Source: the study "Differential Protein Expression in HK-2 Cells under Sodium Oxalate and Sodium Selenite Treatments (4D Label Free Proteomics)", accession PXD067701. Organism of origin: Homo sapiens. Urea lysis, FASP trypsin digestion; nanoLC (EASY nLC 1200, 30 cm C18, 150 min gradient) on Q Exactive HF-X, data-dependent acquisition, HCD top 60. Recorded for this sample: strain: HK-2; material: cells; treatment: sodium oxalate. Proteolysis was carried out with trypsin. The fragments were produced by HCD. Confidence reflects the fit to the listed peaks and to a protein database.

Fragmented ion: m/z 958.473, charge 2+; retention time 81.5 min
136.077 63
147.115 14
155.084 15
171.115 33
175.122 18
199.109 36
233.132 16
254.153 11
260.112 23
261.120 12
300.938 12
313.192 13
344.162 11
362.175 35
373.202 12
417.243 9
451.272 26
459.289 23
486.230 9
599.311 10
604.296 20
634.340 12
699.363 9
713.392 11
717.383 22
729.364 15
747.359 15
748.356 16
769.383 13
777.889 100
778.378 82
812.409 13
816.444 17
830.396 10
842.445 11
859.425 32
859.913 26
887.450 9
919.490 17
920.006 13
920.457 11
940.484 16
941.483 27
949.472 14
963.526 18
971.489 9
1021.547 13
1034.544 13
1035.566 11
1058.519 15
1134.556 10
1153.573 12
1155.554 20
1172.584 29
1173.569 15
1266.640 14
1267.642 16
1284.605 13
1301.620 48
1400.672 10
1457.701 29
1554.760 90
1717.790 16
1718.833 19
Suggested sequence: TPYPGVENSEIYDYLR
Assignment confidence: 99%
Other contenders: -
Modified residues: none
Molecular formula: C87H126N20O29
Monoisotopic mass: 1914.9000 Da
Intensity explained: 53%
Backbone bonds with an ion: 12 of 15
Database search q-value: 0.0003
Species: Homo sapiens
Observed mass: 1914.931 Da
Fragment assignments:
136.077 63 immonium Y
147.115 14 none
155.084 15 int. PG
171.115 33 a2
175.122 18 y1
199.109 36 b2
233.132 16 none
254.153 11 int. PGV
260.112 23 none
261.120 12 none
300.938 12 none
313.192 13 none
344.162 11 b3-H2O
362.175 35 b3
373.202 12 none
417.243 9 none
451.272 26 y3
459.289 23 none
486.230 9 none
599.311 10 none
604.296 20 none
634.340 12 none
699.363 9 none
713.392 11 none
717.383 22 none
729.364 15 y5
747.359 15 none
748.356 16 none
769.383 13 y13-NH3++
777.889 100 y13++
778.378 82 none
812.409 13 none
816.444 17 none
830.396 10 none
842.445 11 y6
859.425 32 y14++
859.913 26 none
887.450 9 none
919.490 17 none
920.006 13 none
920.457 11 none
940.484 16 none
941.483 27 none
949.472 14 prec-H2O++
963.526 18 none
971.489 9 y7
1021.547 13 none
1034.544 13 none
1035.566 11 none
1058.519 15 y8
1134.556 10 none
1153.573 12 none
1155.554 20 y9-NH3
1172.584 29 y9
1173.569 15 none
1266.640 14 none
1267.642 16 none
1284.605 13 y10-NH3
1301.620 48 y10
1400.672 10 y11
1457.701 29 y12
1554.760 90 y13
1717.790 16 y14
1718.833 19 none